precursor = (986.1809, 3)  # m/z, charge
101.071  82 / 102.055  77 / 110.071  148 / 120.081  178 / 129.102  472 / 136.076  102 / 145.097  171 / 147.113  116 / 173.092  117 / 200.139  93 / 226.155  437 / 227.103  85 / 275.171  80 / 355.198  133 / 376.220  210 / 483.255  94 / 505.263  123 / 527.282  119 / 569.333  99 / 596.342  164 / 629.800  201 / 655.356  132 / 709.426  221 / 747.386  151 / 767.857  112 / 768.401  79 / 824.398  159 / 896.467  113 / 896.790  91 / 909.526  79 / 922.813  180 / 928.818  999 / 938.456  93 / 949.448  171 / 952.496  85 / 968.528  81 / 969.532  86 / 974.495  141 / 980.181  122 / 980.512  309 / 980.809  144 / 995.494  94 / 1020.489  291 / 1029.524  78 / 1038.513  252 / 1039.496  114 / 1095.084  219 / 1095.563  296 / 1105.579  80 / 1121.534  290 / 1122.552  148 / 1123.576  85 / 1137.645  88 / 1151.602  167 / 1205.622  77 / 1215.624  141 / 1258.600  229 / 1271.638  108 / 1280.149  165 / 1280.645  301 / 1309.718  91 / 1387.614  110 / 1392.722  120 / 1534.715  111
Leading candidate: TAPKEQLLSLLDIFEHTASDLEETQK, very strong
Modifications: none
Molecular formula: C130H210N32O46
Species: Akkermansia muciniphila
Residues the ladder does not order: S9-L10, L11-D12, F14-E15, S19-D20, L21-E22
Peak identities: [(101.07, "imm Q"), (102.06, "imm E"), (110.07, "imm H"), (120.08, "imm F"), (129.10, "y1-H2O"), (145.10, "a2"), (147.11, "y1"), (173.09, "b2"), (226.16, "int(PK)"), (275.17, "y2"), (355.20, "int(PKE)"), (376.22, "y3"), (483.26, "int(PKEQ)"), (505.26, "y4"), (527.28, "b5"), (596.34, "int(PKEQL)"), (629.80, "y11(2+)"), (709.43, "int(PKEQLL)"), (747.39, "y6"), (767.86, "y13(2+)"), (824.40, "y14(2+)"), (896.47, "y23(3+)"), (928.82, "y24(3+)"), (938.46, "y16(2+)"), (949.45, "y8"), (952.50, "y25(3+)"), (980.18, "parent-H2O(3+)"), (980.51, "parent-NH3(3+)"), (1020.49, "y9"), (1038.51, "y18(2+)"), (1105.58, "b20(2+)"), (1121.53, "y10"), (1151.60, "y20(2+)"), (1215.62, "y21(2+)"), (1258.60, "y11"), (1271.64, "y22-NH3(2+)"), (1280.15, "y22(2+)"), (1280.65, "y22(2+)+i"), (1392.72, "y24(2+)"), (1534.72, "y13")]

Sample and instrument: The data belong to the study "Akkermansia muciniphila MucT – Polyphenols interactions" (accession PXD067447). Taxonomy: Akkermansia muciniphila ATCC BAA-835. Conditions of this sample: strain: MucT (ATCC BAA-835); material: cells; medium: basal medium; treatment: vehicle control; time: 12 h. The peptides come from proteins digested with trypsin. The instrument was Orbitrap Exploris 480, and the fragmentation method was HCD.